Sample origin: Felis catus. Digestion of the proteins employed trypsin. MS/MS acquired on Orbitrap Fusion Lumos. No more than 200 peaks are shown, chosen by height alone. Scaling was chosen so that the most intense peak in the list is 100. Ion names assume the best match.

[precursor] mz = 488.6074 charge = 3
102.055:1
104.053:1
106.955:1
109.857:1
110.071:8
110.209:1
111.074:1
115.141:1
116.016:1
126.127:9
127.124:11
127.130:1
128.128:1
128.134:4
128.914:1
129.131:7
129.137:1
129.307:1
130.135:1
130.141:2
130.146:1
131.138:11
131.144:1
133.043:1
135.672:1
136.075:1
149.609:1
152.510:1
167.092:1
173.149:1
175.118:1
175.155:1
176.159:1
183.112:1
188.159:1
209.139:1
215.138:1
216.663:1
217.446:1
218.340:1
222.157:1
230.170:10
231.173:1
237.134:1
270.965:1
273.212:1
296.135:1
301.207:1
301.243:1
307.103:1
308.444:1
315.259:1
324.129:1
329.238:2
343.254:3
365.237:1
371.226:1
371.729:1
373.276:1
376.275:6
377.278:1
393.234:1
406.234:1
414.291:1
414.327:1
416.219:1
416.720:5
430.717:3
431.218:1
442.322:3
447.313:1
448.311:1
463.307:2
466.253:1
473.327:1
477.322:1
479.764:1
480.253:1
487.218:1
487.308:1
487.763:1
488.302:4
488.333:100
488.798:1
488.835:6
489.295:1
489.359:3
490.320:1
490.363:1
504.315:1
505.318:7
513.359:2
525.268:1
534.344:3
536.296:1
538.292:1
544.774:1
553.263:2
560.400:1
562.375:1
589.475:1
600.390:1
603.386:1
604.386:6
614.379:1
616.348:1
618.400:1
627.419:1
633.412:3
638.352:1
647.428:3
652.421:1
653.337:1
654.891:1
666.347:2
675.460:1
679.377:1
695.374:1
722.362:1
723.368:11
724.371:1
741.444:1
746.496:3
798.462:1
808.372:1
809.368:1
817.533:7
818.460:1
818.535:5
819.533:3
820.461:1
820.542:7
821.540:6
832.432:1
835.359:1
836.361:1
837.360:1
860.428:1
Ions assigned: 102.055: imm. E, 110.071: imm. H, 111.074: imm. H isotope, 126.127: tag reporter, 127.124: tag reporter, 127.130: tag reporter, 128.128: tag reporter, 128.134: tag reporter, 129.131: tag reporter, 129.137: tag reporter, 130.135: tag reporter, 130.141: tag reporter, 130.146: tag reporter, 131.138: tag reporter, 131.144: tag reporter, 133.043: imm. C(cam), 136.075: imm. Y, 230.170: tag ion, 231.173: tag ion isotope, 365.237: a1, 371.226: y4^2, 371.729: y4^2 isotope, 376.275: y1, 377.278: y1 isotope, 393.234: b1, 430.717: b5^2, 431.218: b5^2 isotope, 480.253: b6^2, 487.308: y2-H2O, 505.318: y2, 525.268: a2, 536.296: y7^2, 544.774: b7^2, 553.263: b2, 604.386: y3, 638.352: a3, 666.347: b3, 695.374: a4, 723.368: b4, 724.371: b4 isotope, 741.444: y4, 798.462: y5, 832.432: a5, 860.428: b5
Putative IDs:
1) [TMT6plex]-YC[Carbamidomethyl]LGHVEK[TMT6plex] [0.99]
Elemental formula: C60[13C]8H108N14[15N]2O17S | Calculated mass: 1462.8008 Da | Mass error: -0.3 ppm | Bonds covered: 7 of 7 | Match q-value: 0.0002 | Observed mass: 1462.800 Da